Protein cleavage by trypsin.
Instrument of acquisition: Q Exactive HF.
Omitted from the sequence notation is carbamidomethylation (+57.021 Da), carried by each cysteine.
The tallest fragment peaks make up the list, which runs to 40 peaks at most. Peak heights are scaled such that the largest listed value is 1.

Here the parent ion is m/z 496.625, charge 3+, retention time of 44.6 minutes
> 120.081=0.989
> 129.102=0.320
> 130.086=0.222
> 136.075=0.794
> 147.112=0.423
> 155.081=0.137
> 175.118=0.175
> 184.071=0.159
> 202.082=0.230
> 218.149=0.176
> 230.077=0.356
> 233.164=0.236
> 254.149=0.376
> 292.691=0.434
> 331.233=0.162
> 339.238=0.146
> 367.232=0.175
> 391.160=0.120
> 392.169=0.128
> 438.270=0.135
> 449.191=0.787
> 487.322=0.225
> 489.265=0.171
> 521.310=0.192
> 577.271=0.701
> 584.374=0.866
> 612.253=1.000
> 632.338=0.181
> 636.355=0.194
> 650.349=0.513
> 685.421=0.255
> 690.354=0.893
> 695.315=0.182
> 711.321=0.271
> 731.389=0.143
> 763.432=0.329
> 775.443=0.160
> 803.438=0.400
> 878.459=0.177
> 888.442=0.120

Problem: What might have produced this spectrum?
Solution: QRYELLTPGVIAK
Match probability: 99%

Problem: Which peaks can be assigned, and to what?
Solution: 147.112: y1 | 218.149: y2 | 331.233: y3 | 487.322: y5 | 584.374: y6 | 292.691: y6++ | 685.421: y7 | 577.271: b4 | 690.354: b5 | 803.438: b6 | 129.102: y1-H2O | 130.086: y1-NH3 | 775.443: a6 | 155.081: int(PG) | 254.149: int(PGV) | 367.232: int(PGVI) | 438.270: int(PGVIA) | 136.075: imm. Y

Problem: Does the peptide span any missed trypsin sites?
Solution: Missed cleavage count: 1; located after R2.

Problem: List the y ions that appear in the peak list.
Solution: y1, y2, y3, y5, y6 and y7.

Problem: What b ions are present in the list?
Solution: b4, b5 and b6.

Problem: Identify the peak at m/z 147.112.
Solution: m/z 147.112, ion y1, the last residue (K), charge 1+.